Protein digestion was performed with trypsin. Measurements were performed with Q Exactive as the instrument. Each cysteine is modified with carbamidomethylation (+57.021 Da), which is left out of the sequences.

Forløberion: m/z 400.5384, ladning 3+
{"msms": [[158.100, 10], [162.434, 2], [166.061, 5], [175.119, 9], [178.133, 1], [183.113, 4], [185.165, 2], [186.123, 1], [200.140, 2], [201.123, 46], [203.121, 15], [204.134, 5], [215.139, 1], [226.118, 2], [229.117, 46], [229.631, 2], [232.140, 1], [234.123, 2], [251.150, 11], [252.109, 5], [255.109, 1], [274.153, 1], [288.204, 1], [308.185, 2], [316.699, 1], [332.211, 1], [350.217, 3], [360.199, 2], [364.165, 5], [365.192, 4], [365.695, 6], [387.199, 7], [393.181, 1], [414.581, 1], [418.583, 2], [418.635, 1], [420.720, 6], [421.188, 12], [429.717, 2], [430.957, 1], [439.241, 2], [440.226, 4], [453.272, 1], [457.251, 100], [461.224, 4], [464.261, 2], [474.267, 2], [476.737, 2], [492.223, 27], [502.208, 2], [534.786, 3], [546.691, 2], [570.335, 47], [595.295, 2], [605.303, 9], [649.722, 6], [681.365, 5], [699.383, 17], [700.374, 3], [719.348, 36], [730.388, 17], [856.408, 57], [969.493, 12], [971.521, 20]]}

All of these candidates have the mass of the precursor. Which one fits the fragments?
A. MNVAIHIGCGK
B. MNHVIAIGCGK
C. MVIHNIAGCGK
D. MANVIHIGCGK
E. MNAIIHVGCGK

Selected: C, MVIHNIAGCGK.

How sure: confident, 99%
What each peak is:
856.41  y8
719.35  y7
492.22  y5
203.12  a2
421.19  y4
969.49  y9
605.30  y6
364.17  y3
204.13  y2
365.19  internal-IHN
350.22  internal-VIH
534.79  y10²⁺
464.26  internal-VIHN
595.30  b5
476.74  y9-NH3²⁺
186.12  y2-H2O